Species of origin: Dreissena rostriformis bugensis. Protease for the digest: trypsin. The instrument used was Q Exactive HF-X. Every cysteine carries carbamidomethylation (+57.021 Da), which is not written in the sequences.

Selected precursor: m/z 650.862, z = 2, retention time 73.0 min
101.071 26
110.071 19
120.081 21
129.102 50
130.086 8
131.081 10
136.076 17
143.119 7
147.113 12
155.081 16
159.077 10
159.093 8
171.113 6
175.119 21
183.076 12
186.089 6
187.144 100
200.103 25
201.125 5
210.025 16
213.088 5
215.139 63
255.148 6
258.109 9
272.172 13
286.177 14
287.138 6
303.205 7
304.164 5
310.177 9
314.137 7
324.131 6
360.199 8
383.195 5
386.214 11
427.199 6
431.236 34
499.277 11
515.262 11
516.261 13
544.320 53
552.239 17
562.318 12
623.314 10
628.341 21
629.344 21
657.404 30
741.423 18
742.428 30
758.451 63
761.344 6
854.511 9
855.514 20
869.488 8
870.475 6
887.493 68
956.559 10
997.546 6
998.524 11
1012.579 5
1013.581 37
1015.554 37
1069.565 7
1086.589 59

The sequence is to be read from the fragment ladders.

The precursor, m/z 650.862 with charge state 2+, has neutral mass 1299.709 Da.

From a start of water plus a proton (19.018), the y ions read from the C-terminal end:
y1 175.119: +156.101 = R
y3 360.199: +185.080 = a gap, perhaps A + N, or G + Q
y4 431.236: +71.037 = A
y5 544.320: +113.084 = L/I
y6 657.404: +113.084 = L/I
y7 758.451: +101.047 = T
y8 887.493: +129.042 = E
y9 1015.554: +128.061 = Q
y10 1086.589: +71.035 = A
Gap from the last y ion to MH+: 214.13 = a gap, perhaps L/I + T

b series read N-terminus first; origin at a proton (1.007):
b2 215.139: +214.132 = a gap, perhaps L/I + T
b3 286.177: +71.038 = A

Result: <214.132>AQETLLA<185.080>R, incomplete where a mass is shown. Mass does not tell L from I, so L stands for either.

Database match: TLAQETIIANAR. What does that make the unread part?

TL accounts for the 214.132 gap (calc. 214.132).
NA accounts for the 185.080 gap (calc. 185.080).
The peptide's calculated mass is 1299.715 Da.

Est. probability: 99%
Fragment annotation: immonium Q = 101.071, y1 = 175.119, int. AN = 186.089, a2 = 187.144, int. AQ = 200.103, b2 = 215.139, int. QE = 258.109, b3 = 286.177, y3 = 360.199, y4 = 431.236, y9-H2O²⁺ = 499.277, y5 = 544.320, y6 = 657.404, y7-NH3 = 741.423, y7 = 758.451, y8-H2O = 869.488, y8-NH3 = 870.475, y8 = 887.493, y9-H2O = 997.546, y9-NH3 = 998.524, y9 = 1015.554, y10-NH3 = 1069.565, y10 = 1086.589